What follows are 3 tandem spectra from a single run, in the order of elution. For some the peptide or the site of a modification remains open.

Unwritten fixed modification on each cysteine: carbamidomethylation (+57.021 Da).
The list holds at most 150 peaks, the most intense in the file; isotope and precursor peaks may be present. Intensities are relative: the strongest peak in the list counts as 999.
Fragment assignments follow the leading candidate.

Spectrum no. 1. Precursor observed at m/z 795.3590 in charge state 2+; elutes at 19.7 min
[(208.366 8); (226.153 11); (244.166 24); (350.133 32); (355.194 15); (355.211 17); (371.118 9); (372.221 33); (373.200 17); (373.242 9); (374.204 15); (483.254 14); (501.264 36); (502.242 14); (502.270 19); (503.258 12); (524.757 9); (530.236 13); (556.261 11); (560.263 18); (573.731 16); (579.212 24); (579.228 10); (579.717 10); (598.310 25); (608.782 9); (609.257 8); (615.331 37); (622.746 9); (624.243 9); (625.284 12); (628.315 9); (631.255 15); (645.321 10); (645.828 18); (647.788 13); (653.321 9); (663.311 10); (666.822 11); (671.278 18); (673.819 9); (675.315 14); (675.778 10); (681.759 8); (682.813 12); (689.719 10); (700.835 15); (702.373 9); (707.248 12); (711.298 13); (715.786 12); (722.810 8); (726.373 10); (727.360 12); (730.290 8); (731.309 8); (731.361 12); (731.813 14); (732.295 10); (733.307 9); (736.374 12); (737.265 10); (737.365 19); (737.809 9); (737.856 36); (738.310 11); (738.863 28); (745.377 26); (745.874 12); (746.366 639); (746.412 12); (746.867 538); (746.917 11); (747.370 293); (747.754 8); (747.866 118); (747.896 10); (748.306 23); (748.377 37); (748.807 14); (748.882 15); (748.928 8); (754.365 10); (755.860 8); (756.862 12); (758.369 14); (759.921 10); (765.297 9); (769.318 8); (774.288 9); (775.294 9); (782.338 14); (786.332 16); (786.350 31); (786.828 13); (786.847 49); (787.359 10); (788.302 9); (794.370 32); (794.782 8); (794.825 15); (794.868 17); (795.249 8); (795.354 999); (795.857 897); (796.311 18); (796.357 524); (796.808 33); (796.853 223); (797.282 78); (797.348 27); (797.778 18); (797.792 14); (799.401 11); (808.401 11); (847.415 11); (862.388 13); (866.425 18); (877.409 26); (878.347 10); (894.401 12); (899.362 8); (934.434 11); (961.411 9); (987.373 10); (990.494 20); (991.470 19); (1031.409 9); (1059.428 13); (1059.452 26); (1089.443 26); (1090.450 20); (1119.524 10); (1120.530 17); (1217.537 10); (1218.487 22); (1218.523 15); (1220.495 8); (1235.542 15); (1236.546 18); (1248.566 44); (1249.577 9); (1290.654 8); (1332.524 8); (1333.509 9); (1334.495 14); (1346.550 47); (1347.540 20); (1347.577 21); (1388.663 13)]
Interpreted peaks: 244.166 = y2 +PK | 373.200 = y3 +E | 502.242 = y4 +E | 615.331 = y5 +L | 782.338 = y6 +S(ph) | 1089.443 = y9 +GSY | 1218.487 = y10 +E | 1333.509 = y11 +D | 731.309 = y12²⁺ +K | 372.221 = b3 +KKD | 501.264 = b4 +E | 645.321 = b6 +GS | 609.257 = b10²⁺ | 1346.550 = b11 +E | 226.153 = y2-H2O | 598.310 = y5-NH3 | 765.297 = y6-NH3 | 847.415 = y7-H3PO4 | 934.434 = y8-H3PO4 | 991.470 = y9-H3PO4 | 1235.542 = y11-H3PO4 | 355.194 = b3-NH3 | 483.254 = b4-H2O | 877.409 = b8-H3PO4 | 990.494 = b9-H3PO4 | 1119.524 = b10-H3PO4 | 560.263 = b10-H3PO4²⁺ | 1248.566 = b11-H3PO4 | 746.366 = p-H3PO4²⁺ | 786.350 = p-H2O²⁺ | 786.847 = p-NH3²⁺ | 795.354 = p²⁺ | 502.270 = b4 M+1 | 731.813 = y12²⁺ M+1 | 746.867 = p-H3PO4²⁺ M+1 | 747.370 = p-H3PO4²⁺ M+2 | 747.866 = p-H3PO4²⁺ M+3 | 795.857 = p²⁺ M+1 | 796.357 = p²⁺ M+2 | 796.853 = p²⁺ M+3 | 1090.450 = y9 M+1 | 1236.546 = y11-H3PO4 M+1 | 1249.577 = b11-H3PO4 M+1
Possible identities:
1. KKDEGSYS(ph)LEEPK (prob. 95%)
Backbone bonds with an ion: 10 of 12; Taxon: Homo sapiens; Residues whose order the peaks leave open: G5-S6, P12-K13

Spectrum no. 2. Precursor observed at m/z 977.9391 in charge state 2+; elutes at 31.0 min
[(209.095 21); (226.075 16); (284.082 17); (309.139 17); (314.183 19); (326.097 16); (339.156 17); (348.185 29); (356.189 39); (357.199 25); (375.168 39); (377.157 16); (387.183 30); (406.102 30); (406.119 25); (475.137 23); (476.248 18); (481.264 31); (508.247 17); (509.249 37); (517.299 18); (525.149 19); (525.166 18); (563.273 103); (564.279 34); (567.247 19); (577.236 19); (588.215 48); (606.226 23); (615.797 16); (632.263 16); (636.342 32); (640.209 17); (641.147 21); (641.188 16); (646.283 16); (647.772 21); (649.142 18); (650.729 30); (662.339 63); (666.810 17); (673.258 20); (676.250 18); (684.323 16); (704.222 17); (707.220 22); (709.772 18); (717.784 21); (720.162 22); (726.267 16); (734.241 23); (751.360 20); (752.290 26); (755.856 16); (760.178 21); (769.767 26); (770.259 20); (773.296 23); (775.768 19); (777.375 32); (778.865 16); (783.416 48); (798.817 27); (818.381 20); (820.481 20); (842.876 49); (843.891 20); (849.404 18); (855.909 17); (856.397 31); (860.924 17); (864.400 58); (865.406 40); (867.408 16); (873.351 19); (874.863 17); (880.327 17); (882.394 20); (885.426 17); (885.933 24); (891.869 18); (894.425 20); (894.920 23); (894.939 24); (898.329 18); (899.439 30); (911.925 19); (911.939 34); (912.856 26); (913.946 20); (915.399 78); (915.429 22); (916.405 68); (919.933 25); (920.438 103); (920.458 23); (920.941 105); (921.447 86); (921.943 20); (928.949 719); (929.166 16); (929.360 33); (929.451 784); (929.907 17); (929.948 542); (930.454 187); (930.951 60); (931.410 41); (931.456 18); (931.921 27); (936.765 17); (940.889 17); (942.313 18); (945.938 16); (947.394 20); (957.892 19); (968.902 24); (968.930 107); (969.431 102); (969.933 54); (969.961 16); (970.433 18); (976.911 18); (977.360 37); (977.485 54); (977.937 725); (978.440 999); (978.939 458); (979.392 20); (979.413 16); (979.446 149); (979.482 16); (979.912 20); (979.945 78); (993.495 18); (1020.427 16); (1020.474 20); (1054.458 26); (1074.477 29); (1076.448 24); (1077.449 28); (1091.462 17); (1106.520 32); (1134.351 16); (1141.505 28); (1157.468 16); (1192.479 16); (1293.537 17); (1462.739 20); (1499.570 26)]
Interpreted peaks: 348.185 = y4 | 476.248 = y5 +Q | 563.273 = y6 +S | 662.339 = y7 +V | 777.375 = y8 +D | 864.400 = y9 +S | 1106.520 = y11 +EL | 1462.739 = y14 +LKD | 894.425 = y17²⁺ +HTS | 406.119 = b3 +S(ph)HT | 606.226 = b5 +SL | 1091.462 = b9 | 1293.537 = b11 +SD | 666.810 = y13-NH3²⁺ | 885.426 = y17-H2O²⁺ | 885.933 = y17-NH3²⁺ | 475.137 = b4-H2O | 508.247 = b5-H3PO4 | 588.215 = b5-H2O | 636.342 = b6-H3PO4 | 751.360 = b7-H3PO4 | 993.495 = b9-H3PO4 | 855.909 = b17-H3PO4²⁺ | 928.949 = p-H3PO4²⁺ | 968.930 = p-H2O²⁺ | 977.937 = p²⁺ | 564.279 = y6 M+1 | 865.406 = y9 M+1 | 894.920 = y17²⁺ M+1 | 929.451 = p-H3PO4²⁺ M+1 | 929.948 = p-H3PO4²⁺ M+2 | 930.454 = p-H3PO4²⁺ M+3 | 969.431 = p-H2O²⁺ M+1 | 969.933 = p-H2O²⁺ M+2 | 970.433 = p-H2O²⁺ M+3 | 978.440 = p²⁺ M+1 | 978.939 = p²⁺ M+2 | 979.446 = p²⁺ M+3
Possible identities:
1. S(ph)HTSLKDELSDVSQGGSK (prob. 90%)
2. SHT(ph)SLKDELSDVSQGGSK (prob. 5%)
Too few site-determining ions to place the modification firmly.
Backbone bonds with an ion: 11 of 17; Residues whose order the peaks leave open: H2-T3, K6-D7, E8-L9, G15-K18

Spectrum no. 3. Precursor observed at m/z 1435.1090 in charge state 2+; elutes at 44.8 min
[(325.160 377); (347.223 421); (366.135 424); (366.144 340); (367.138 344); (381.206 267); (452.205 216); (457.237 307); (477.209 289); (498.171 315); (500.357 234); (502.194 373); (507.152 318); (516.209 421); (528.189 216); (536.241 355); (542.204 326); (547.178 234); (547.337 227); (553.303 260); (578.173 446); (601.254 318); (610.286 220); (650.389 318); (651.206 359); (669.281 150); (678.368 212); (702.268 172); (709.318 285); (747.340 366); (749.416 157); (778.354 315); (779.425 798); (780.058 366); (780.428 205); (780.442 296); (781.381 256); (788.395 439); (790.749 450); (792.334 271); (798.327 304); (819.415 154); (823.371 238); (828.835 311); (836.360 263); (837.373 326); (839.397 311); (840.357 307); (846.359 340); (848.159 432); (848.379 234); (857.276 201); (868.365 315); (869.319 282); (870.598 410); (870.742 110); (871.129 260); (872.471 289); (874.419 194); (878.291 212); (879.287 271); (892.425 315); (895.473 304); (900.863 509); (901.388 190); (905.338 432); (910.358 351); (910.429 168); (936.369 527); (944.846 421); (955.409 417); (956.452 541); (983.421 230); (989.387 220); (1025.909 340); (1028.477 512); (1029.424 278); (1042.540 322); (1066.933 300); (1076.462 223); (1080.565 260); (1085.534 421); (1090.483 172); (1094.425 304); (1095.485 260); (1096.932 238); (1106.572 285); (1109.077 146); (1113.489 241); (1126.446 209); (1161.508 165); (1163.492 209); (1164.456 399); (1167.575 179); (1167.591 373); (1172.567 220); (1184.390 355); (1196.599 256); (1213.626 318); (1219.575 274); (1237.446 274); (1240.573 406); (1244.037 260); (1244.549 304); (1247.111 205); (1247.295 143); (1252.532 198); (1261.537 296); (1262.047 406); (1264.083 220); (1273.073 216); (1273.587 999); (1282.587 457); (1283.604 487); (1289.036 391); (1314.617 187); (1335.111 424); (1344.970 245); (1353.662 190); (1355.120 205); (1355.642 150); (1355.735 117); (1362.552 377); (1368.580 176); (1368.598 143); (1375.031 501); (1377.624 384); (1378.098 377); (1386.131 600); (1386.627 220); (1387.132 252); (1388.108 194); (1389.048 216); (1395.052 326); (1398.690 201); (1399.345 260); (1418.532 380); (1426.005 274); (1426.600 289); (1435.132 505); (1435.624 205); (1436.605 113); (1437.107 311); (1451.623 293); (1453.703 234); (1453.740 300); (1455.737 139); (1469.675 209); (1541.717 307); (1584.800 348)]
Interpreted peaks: 347.223 = y3 +LSK | 547.337 = y5 +SL | 779.425 = y7 +TM | 1080.565 = y10 +SVD | 1167.591 = y11 +S | 1264.083 = y23-NH3²⁺ | 669.281 = b7-H3PO4 | 798.327 = b8-H3PO4 | 878.291 = b8-H2O | 879.287 = b8-NH3 | 846.359 = b16-H3PO4²⁺ | 1386.131 = p-H3PO4²⁺ | 1426.600 = p-NH3²⁺ | 780.428 = y7 M+1 | 1386.627 = p-H3PO4²⁺ M+1 | 1387.132 = p-H3PO4²⁺ M+2
Possible identities:
1. S(ph)GTPTQDEM(ox)MDKPTSSSVDTMSLLSK (prob. 55%)

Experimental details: The sample was prepared from Homo sapiens. The protease used was trypsin. Tandem mass spectra were obtained on autoflex.